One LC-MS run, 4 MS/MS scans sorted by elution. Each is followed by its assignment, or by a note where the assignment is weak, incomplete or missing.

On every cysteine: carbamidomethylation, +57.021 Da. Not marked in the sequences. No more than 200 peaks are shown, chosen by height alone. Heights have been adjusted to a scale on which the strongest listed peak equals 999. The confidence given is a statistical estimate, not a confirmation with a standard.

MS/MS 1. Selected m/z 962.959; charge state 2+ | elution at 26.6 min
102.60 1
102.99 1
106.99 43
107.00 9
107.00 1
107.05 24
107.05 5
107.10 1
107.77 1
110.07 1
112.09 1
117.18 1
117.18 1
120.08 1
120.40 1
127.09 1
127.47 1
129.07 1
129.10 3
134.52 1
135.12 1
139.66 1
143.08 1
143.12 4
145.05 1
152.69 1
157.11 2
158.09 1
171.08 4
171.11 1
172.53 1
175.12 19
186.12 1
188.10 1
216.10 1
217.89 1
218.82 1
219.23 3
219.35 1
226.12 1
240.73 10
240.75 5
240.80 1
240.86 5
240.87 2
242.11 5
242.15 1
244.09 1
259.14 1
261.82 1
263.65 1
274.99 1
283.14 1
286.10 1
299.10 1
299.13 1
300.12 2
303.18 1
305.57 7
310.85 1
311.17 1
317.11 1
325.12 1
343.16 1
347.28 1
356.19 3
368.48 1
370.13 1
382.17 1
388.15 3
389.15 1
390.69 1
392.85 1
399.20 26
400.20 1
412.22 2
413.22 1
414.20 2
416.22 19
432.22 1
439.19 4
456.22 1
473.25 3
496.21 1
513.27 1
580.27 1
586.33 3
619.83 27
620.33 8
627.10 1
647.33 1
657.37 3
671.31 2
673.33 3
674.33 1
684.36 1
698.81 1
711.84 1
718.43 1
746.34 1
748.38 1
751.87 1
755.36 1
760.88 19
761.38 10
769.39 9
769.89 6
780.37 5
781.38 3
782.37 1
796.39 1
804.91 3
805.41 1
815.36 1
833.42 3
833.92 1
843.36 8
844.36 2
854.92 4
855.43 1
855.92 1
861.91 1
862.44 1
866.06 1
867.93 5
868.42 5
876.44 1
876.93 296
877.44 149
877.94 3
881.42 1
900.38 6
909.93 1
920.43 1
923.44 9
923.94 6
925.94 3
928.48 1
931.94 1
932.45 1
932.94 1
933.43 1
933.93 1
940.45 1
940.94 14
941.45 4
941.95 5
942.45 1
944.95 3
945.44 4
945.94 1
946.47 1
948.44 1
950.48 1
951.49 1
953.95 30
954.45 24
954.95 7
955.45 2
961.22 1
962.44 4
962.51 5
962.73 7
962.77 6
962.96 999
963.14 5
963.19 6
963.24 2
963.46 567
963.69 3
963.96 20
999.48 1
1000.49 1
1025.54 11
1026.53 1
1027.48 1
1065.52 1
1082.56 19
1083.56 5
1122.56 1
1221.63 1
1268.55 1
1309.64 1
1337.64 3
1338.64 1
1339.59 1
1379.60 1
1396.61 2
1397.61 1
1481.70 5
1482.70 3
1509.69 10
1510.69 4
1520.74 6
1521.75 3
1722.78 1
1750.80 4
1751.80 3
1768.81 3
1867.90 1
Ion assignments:
112.09	immonium R-NH3
129.07	int. GA
143.08	int. P[Oxidation]G-CO
143.12	int. GI-CO
157.11	y1-H2O
158.09	y1-NH3
171.08	int. P[Oxidation]G
171.11	int. GI
175.12	y1
216.10	int. SGA
242.11	int. GAP[Oxidation]
242.15	int. AGI
299.10	b4-H2O
299.13	int. GAP[Oxidation]G
300.12	int. P[Oxidation]GE
303.18	y3
317.11	b4
343.16	int. P[Oxidation]GTA
370.13	b5-H2O
388.15	b5
389.15	b5 13C
399.20	y4-NH3
400.20	y4-NH3 13C
416.22	y4
456.22	int. P[Oxidation]GER
513.27	y11++
586.33	y6
619.83	y13++
620.33	y13++ 13C
657.37	y7
684.36	y14++
698.81	b16++
746.34	b17-H2O++
755.36	b17++
760.88	y16-NH3++
761.38	y16-NH3++ 13C
769.39	y16++
769.89	y16++ 13C
796.39	y17-NH3++
804.91	y17++
805.41	y17++ 13C
815.36	a9
833.42	y18++
833.92	y18++ 13C
843.36	b9
844.36	b9 13C
867.93	y19-H2O++
876.93	y19++
877.44	y19++ 13C
877.94	y19++ 13C2
900.38	b10
925.94	y20-NH3++
928.48	y10
953.95	prec-H2O++
954.45	prec-H2O++ 13C
954.95	prec-H2O++ 13C2
955.45	prec-H2O++ 13C3
962.96	prec++
1025.54	y11
1026.53	y11 13C
1082.56	y12
1083.56	y12 13C
1221.63	y13-NH3
1268.55	b14
1339.59	b15
1396.61	b16
1397.61	b16 13C
1481.70	a17
1482.70	a17 13C
1509.69	b17
1510.69	b17 13C
1520.74	y16-NH3
1521.75	y16-NH3 13C
1750.80	b20
1751.80	b20 13C
1867.90	y20
First choice: GDSGAP[Oxidation]GERGPP[Oxidation]GTAGIP[Oxidation]GAR
Reliability: moderate, 65%

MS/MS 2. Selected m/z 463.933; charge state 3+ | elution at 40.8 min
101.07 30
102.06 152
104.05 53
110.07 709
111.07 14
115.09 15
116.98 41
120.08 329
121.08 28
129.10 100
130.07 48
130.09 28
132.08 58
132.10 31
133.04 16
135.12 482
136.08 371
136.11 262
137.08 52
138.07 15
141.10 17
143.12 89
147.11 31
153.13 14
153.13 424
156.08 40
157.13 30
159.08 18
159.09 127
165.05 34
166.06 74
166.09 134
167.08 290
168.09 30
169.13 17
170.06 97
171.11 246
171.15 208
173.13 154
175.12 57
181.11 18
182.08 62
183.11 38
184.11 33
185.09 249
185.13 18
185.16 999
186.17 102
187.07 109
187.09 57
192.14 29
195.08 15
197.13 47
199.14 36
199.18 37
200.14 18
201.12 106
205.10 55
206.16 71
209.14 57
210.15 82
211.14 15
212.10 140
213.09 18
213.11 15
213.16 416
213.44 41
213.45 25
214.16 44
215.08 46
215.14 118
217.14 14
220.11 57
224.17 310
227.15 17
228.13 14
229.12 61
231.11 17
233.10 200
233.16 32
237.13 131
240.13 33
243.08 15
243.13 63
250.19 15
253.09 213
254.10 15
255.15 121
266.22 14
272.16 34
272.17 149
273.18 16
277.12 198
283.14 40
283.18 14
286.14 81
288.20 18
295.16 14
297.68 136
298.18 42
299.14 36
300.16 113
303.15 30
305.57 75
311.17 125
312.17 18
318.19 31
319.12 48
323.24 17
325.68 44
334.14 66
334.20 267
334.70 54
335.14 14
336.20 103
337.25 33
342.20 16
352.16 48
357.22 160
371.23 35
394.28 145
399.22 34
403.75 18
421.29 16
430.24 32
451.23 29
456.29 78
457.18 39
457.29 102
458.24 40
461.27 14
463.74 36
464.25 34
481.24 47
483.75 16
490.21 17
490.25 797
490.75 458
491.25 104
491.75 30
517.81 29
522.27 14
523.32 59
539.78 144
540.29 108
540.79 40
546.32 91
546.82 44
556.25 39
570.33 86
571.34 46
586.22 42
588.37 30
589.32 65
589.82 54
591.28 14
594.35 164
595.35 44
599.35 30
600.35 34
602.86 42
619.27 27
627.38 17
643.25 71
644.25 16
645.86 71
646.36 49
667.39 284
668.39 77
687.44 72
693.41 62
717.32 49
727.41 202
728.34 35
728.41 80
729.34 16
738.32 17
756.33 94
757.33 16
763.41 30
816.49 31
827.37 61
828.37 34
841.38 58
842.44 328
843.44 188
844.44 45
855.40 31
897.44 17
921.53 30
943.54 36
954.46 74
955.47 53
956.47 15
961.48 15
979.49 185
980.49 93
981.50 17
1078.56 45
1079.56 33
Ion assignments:
102.06	immonium E
110.07	immonium H
111.07	immonium H 13C
120.08	immonium F
121.08	immonium F 13C
135.12	y1-H2O
136.11	y1-NH3
153.13	y1
169.13	y3++
185.16	a2
186.17	a2 13C
206.16	y2-H2O
213.16	b2
214.16	b2 13C
224.17	y2
300.16	int. EGL
334.14	int. GFE
335.14	int. GFE 13C
336.20	int. VVH
337.25	y3
352.16	int. VHD
394.28	y4
451.23	int. VVHD
457.18	int. HDGF
481.24	y9-H2O++
490.25	y9++
490.75	y9++ 13C
491.25	y9++ 13C2
491.75	y9++ 13C3
523.32	y5
539.78	y10++
540.29	y10++ 13C
540.79	y10++ 13C2
589.32	y11++
589.82	y11++ 13C
645.86	y12++
646.36	y12++ 13C
727.41	y7
728.41	y7 13C
842.44	y8
843.44	y8 13C
844.44	y8 13C2
961.48	y9-H2O
979.49	y9
980.49	y9 13C
981.50	y9 13C2
1078.56	y10
1079.56	y10 13C
First choice: VLVVHDGFEGLAK[Label:13C(6)]
Reliability: very high, 99%
Mods: a heavy SILAC label on K13
Theoretical neutral mass: 1388.7759 Da
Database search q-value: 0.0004
From protein: ATP-dependent 6-phosphofructokinase, muscle type (Pfkm, P47857)

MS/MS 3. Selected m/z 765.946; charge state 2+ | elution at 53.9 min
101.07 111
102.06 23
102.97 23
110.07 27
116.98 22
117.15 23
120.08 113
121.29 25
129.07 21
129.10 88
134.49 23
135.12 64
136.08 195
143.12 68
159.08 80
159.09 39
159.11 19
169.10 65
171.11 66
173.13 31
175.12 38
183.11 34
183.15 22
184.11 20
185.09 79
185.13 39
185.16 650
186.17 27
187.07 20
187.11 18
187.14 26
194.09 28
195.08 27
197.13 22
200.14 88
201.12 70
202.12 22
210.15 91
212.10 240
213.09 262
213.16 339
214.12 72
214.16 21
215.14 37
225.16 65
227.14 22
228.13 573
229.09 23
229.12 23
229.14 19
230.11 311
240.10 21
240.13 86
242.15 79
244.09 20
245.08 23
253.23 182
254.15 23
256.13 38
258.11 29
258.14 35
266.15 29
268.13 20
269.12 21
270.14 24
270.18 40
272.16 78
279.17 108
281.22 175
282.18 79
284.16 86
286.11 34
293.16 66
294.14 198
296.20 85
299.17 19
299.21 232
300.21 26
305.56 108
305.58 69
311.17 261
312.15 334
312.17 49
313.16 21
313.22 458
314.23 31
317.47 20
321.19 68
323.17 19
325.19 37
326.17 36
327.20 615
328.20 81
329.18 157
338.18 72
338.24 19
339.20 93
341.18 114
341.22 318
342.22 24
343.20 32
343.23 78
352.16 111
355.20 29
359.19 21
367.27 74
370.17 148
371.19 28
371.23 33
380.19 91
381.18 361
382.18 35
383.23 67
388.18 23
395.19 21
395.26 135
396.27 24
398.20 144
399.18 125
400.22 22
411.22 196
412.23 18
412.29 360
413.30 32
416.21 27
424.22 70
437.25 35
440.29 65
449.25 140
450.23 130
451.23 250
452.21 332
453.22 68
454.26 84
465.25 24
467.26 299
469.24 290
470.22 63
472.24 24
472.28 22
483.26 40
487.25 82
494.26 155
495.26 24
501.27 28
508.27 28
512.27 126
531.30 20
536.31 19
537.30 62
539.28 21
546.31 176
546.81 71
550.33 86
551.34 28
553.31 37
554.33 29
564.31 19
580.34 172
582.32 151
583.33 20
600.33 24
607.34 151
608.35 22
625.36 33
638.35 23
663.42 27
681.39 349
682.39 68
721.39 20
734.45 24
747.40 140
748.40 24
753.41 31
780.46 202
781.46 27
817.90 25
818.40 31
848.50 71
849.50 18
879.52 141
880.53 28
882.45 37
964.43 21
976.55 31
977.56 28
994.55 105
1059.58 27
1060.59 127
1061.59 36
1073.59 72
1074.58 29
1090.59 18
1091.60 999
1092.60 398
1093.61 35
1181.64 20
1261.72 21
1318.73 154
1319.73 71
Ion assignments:
101.07	immonium Q
102.06	immonium E
135.12	y1-H2O
185.16	a2
186.17	a2 13C
210.15	y2
213.16	b2
214.16	b2 13C
228.13	int. LGG
229.14	int. LGG 13C
270.18	b3
299.21	a4
300.21	a4 13C
312.15	int. PDV
313.16	int. PDV 13C
321.19	y3-H2O
325.19	int. GGLP
326.17	int. LPD
327.20	b4
328.20	b4 13C
339.20	y3
341.22	int. LGGL
342.22	int. LGGL 13C
343.20	int. TIQ
371.19	int. IQE
411.22	int. PDVV
412.23	int. PDVV 13C
412.29	a5
413.30	a5 13C
440.29	b5
449.25	y4-H2O
450.23	y4-NH3
467.26	y4
472.24	int. TIQE
512.27	int. PDVVT
537.30	y10-H2O++
546.31	y10++
546.81	y10++ 13C
580.34	y5
625.36	int. PDVVTI
681.39	y6
682.39	y6 13C
780.46	y7
781.46	y7 13C
879.52	y8
880.53	y8 13C
994.55	y9
1073.59	y10-H2O
1074.58	y10-NH3
1091.60	y10
1092.60	y10 13C
1093.61	y10 13C2
1261.72	y12
1318.73	y13
1319.73	y13 13C
First choice: VLGGLPDVVTIQEGK[Label:13C(6)]
Reliability: very high, 99%
Mods: a heavy SILAC label on K15
Theoretical neutral mass: 1529.8760 Da
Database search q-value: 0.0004
From protein: Myomesin-1 (Myom1, Q62234)

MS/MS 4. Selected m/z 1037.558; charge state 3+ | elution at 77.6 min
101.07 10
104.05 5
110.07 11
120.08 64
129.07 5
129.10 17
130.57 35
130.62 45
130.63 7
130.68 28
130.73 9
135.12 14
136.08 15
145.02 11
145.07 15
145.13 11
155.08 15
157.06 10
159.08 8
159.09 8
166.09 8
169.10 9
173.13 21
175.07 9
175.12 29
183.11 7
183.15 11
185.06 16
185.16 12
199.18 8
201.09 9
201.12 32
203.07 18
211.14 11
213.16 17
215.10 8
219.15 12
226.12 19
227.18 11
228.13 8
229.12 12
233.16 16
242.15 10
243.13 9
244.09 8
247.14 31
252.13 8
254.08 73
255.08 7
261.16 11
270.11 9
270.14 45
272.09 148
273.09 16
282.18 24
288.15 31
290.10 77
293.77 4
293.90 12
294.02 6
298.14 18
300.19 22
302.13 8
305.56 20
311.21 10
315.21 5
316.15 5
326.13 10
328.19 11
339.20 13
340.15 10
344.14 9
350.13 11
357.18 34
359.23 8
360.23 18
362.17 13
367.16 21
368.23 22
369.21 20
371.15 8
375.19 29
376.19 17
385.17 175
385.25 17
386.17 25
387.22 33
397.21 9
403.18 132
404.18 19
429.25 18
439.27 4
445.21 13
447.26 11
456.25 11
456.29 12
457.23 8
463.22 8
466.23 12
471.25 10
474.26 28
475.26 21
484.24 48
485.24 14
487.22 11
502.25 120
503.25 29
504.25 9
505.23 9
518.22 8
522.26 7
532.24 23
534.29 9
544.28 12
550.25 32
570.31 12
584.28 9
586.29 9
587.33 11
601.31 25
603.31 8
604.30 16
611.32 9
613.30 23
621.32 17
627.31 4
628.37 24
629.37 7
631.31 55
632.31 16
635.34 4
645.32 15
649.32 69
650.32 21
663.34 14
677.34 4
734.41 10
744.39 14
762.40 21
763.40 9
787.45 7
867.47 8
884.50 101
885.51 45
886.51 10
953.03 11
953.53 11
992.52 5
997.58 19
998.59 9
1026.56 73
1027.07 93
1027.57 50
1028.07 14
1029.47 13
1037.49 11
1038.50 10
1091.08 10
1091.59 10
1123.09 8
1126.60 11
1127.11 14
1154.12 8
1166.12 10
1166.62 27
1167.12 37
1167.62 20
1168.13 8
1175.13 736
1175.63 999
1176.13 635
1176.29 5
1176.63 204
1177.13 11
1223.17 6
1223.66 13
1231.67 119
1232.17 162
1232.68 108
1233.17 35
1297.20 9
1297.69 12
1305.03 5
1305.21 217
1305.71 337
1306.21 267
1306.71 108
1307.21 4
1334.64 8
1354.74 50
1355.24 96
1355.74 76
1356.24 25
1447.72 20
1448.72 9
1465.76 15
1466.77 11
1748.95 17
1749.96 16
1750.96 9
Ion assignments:
101.07	immonium Q
104.05	immonium M
120.08	immonium F
169.10	int. PA
173.13	int. SL-CO
175.07	a2
175.12	y1
183.11	int. SL-H2O
183.15	int. IP-CO
185.06	b2-H2O
185.16	int. LV-CO
201.09	int. AE
201.12	int. SL
203.07	b2
211.14	int. IP
213.16	int. LV
219.15	int. VF-CO
233.16	int. FI-CO
242.15	int. LQ
247.14	int. VF
261.16	int. FI
270.14	int. SSL-H2O
272.09	b3-H2O
273.09	b3-H2O 13C
282.18	int. IPA
288.15	int. SSL
290.10	b3
298.14	int. PAE
300.19	int. SLV
339.20	int. PLQ
360.23	int. LVF
368.23	y3-NH3
375.19	a4
385.17	b4-H2O
385.25	y3
386.17	b4-H2O 13C
387.22	int. SSLV
403.18	b4
404.18	b4 13C
429.25	int. FIPA
439.27	y4-NH3
445.21	int. PAEF
447.26	int. SLVF
456.29	y4
474.26	a5
484.24	b5-H2O
485.24	b5-H2O 13C
502.25	b5
503.25	b5 13C
584.28	int. PLQNM
587.33	y5
601.31	int. PAEFR
621.32	a6
631.31	b6-H2O
632.31	b6-H2O 13C
649.32	b6
650.32	b6 13C
734.41	a7
744.39	b7-H2O
762.40	b7
763.40	b7 13C
787.45	y7
867.47	y8-NH3
884.50	y8
885.51	y8 13C
886.51	y8 13C2
953.03	y17++
953.53	y17++ 13C
997.58	y9
998.59	y9 13C
1026.56	y18++
1027.07	y18++ 13C
1027.57	y18++ 13C2
1028.07	y18++ 13C3
1091.08	y19++
1091.59	y19++ 13C
1126.60	y20++
1127.11	y20++ 13C
1166.12	y21-H2O++
1166.62	y21-NH3++
1167.12	y21-NH3++ 13C
1167.62	y21-NH3++ 13C2
1168.13	y21-NH3++ 13C3
1175.13	y21++
1175.63	y21++ 13C
1176.13	y21++ 13C2
1176.63	y21++ 13C3
1223.17	y22-NH3++
1231.67	y22++
1232.17	y22++ 13C
1232.68	y22++ 13C2
1233.17	y22++ 13C3
1305.21	y23++
1305.71	y23++ 13C
1306.21	y23++ 13C2
1306.71	y23++ 13C3
1354.74	y24++
1355.24	y24++ 13C
1355.74	y24++ 13C2
1356.24	y24++ 13C3
1748.95	y16
1749.96	y16 13C
1750.96	y16 13C2
First choice: DSSLVFIPAEFRPAPLQNMLPSLMAPLR
Reliability: very high, 99%
Mods: none
Theoretical neutral mass: 3109.6457 Da
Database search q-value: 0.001
From protein: Collagen alpha-3(VI) chain (Col6a3, E9PWQ3)
Cleavage: one end was not made by the enzyme

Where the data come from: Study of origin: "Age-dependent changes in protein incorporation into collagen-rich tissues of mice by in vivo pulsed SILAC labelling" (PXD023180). Species sampled: Mus musculus. Sample details: treatment: pulsed SILAC heavy lysine diet. Cleavage enzyme: trypsin. Precursors were fragmented using HCD.